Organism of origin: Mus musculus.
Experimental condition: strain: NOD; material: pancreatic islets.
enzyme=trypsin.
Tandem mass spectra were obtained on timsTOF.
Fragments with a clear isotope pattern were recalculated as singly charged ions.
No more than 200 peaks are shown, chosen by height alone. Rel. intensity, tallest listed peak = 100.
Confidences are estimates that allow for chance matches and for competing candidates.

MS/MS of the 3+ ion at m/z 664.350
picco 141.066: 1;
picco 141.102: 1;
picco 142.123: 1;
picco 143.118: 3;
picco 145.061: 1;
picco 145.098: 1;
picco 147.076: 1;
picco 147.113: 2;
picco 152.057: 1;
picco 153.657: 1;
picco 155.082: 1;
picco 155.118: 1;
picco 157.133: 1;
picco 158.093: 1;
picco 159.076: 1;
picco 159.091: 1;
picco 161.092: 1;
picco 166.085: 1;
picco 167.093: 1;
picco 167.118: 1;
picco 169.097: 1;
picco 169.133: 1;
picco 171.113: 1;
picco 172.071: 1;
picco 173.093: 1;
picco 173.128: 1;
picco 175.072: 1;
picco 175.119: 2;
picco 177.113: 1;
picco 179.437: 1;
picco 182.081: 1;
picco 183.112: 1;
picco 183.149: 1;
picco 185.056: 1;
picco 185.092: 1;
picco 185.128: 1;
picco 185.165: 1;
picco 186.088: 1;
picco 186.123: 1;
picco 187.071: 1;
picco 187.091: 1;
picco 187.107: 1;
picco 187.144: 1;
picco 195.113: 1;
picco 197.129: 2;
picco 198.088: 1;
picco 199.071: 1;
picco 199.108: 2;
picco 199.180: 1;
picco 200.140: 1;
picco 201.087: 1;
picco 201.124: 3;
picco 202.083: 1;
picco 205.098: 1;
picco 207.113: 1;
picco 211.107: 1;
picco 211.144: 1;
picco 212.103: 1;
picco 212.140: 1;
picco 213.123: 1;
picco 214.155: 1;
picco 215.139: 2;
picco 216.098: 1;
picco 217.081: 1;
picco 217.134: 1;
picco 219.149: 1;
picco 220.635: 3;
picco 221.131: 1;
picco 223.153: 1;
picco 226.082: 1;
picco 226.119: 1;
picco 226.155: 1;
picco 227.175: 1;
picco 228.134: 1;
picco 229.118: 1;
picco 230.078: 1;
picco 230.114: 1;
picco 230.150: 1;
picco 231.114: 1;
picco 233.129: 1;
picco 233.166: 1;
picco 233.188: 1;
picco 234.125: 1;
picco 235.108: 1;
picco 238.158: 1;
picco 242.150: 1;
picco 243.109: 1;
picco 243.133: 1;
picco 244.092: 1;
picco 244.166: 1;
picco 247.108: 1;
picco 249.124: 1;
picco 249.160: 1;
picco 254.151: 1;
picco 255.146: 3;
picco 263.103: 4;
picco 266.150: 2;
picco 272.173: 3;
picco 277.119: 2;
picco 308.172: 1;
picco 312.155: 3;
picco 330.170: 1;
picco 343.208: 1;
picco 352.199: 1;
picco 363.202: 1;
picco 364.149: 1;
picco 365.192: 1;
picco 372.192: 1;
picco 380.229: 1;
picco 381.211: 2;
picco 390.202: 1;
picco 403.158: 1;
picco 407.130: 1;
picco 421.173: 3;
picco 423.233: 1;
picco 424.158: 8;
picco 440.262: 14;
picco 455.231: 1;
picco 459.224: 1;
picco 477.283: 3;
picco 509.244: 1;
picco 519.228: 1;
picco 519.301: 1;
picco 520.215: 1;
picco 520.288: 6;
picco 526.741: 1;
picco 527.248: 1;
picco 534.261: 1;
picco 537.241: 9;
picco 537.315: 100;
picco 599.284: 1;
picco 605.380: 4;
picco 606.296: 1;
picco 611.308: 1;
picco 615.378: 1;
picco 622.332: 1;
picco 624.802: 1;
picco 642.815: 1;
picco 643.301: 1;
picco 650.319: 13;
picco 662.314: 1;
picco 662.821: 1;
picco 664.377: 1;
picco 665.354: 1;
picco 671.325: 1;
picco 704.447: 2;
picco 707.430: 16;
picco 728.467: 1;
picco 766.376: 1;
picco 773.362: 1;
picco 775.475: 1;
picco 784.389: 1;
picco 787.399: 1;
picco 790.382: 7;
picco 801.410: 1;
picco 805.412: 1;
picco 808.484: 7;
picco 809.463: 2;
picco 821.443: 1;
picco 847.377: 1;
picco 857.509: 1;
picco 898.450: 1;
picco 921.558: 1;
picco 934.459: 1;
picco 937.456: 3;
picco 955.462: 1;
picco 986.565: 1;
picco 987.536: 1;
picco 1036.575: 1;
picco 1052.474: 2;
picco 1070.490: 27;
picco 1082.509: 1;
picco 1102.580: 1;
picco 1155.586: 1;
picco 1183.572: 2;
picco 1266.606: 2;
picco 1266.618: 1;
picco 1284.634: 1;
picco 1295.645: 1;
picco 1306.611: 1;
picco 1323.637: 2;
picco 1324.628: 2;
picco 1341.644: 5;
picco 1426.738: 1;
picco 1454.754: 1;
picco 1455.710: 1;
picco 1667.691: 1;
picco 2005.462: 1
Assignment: (+57.02)-DNHLLGTFDLTGIPPAPR
Conf.: 0.45
Also possible: DNH(+57.02)LLGTFDLTGIPPAPR, 0.20; D(+57.02)NHLLGTFDLTGIPPAPR, 0.05
Annotation under the best match:
y1 +R 175.119
y2 +P 272.173
y3 +A 343.208
y4 +P 440.262
y4^2 220.635
y5 +P 537.315
y9 921.558
y10 +D 1036.575
b3 +(+57.02)-DNH 424.158
b4 +L 537.241
b5 +L 650.319
b8 +GTF 955.462
b9 +D 1070.490
b10 +L 1183.572
b11 +T 1284.634
b11^2 642.815
b12 +G 1341.644
b12^2 671.325
y1-NH3 158.093
y2-NH3 255.146
y4-NH3 423.233
y5-NH3 520.288
b3-NH3 407.130
b4-H2O 519.228
b4-NH3 520.215
b7-H2O 790.382
b8-H2O 937.456
b9-H2O 1052.474
b9-H2O^2 526.741
b11-H2O 1266.606
b12-H2O 1323.637
b12-H2O^2 662.314
a1 145.061
a4 509.244
a5 622.332
a10 1155.586
internal GT-H2O 141.066
internal PA-CO 141.102
internal LG-CO 143.118
internal GT 159.076
internal PP-CO 167.118
internal PA 169.097
internal LG 171.113
internal IP-CO 183.149
internal LT-CO 187.144
internal PP 195.113
internal LT-H2O 197.129
internal LL-CO 199.180
internal DL-CO 201.124
internal IP 211.144
internal LT 215.139
internal LL 227.175
internal DL 229.118
internal TF-H2O 231.114
internal FD-CO 235.108
internal TF 249.124
internal FD 263.103
internal PPA 266.150
internal PPAP 363.202
internal TFD 364.149
internal NHL 365.192
internal GTFD 421.173
b12-H2O^2 13C 662.821